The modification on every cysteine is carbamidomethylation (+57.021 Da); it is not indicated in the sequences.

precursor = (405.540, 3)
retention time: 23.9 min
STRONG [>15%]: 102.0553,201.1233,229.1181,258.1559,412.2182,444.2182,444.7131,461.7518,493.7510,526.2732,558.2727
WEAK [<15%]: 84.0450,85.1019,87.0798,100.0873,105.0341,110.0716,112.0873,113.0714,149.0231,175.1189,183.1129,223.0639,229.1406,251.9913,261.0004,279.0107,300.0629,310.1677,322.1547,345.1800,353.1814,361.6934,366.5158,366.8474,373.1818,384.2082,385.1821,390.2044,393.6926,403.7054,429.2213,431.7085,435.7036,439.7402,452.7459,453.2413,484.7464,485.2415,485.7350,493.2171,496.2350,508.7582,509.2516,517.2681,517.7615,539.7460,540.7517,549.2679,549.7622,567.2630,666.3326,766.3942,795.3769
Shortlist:
- VEVTHRGNM(+15.99)R: 99%
PTMs: oxidation on M9; Elemental formula: C48H83N19O16S; Monoisotopic mass: 1213.5986 Da; Cleavages seen: 7 of 9
What each peak is:
* 84.0450 = E-18 immonium
* 102.0553 = E immonium
* 110.0716 = H immonium
* 112.0873 = R-17 immonium
* 175.1189 = y1
* 201.1233 = a2
* 229.1181 = b2
* 258.1559 = y2-64
* 322.1547 = y2
* 361.6934 = y6-64^2
* 384.2082 = parent-64^3
* 385.1821 = y6-17^2
* 393.6926 = y6^2
* 412.2182 = y7-64^2
* 429.2213 = y4-64
* 435.7036 = y7-17^2
* 444.2182 = y7^2
* 461.7518 = y8-64^2
* 484.7464 = y8-18^2
* 485.2415 = y8-17^2
* 493.2171 = y4
* 493.7510 = y8^2
* 526.2732 = y9-64^2
* 549.2679 = y9-18^2
* 549.7622 = y9-17^2
* 558.2727 = y9^2

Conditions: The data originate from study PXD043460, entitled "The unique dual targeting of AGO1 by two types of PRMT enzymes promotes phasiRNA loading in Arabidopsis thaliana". The sample was sourced from Arabidopsis thaliana. The sample: extract: in-gel trypsin digest. The enzyme used for digestion was trypsin. Tandem mass spectra were obtained on Q Exactive.